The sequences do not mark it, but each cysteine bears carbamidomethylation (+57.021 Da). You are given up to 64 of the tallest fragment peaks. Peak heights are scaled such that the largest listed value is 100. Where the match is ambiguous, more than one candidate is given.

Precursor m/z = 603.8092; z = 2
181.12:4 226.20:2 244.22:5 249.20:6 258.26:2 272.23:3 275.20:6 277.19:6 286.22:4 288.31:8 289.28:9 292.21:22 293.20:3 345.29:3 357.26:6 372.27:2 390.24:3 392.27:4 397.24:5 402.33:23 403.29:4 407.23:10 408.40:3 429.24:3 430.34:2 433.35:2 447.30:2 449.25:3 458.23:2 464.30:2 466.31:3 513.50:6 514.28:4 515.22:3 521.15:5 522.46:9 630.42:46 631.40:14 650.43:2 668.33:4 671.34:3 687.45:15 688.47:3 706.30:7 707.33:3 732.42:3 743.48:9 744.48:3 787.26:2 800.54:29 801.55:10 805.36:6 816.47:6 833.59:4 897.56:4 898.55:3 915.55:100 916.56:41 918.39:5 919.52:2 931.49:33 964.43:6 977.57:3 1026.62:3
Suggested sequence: YQDGLEVINR (secure, 99%)
Modifications: none | Calculated monoisotopic mass: 1205.6041 Da | Error: -0.2 ppm | Explained intensity: 67% | Bond coverage: 8 of 9 | Taxon: Bdellovibrio bacteriovorus | Order not shown by the fragments: N9-R10
Assigned peaks: 915.55 y8, 630.42 y5, 916.56 y8 isotope, 800.54 y7, 402.33 y3, 292.21 b2, 631.40 y5 isotope, 407.23 b3, 801.55 y7 isotope, 289.28 y2, 522.46 y9 2+, 743.48 y6, 706.30 b6, 275.20 b2-NH3, 805.36 b7, 403.29 y3 isotope, 897.56 y8-H2O, 272.23 y2-NH3, 1026.62 y9-NH3, 744.48 y6 isotope, 408.40 b3 isotope, 707.33 b6 isotope, 390.24 b3-NH3, 372.27 y6 2+, 464.30 b4, 447.30 b4-NH3

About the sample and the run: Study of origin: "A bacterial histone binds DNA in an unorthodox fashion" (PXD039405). Whole cell extracts or sucrose-gradient fractions digested with LysC/trypsin (iST PreOmics kit); nano-LC C18 with DMSO/formic acid gradients; data-dependent positive mode on Q Exactive (HCD) or LTQ Orbitrap Velos (CID); MaxQuant label-free quantification. Recorded for this sample: organism: Bdellovibrio bacteriovorus; material: cells; extract: sucrose gradient top fraction (soluble cytosolic proteins); method: LTQ Orbitrap Velos, CID, 120 min stepped gradient. The peptides result from digestion with trypsin. Fragmentation used: CID. Fragment masses are of low resolution, good to about 0.5 m/z.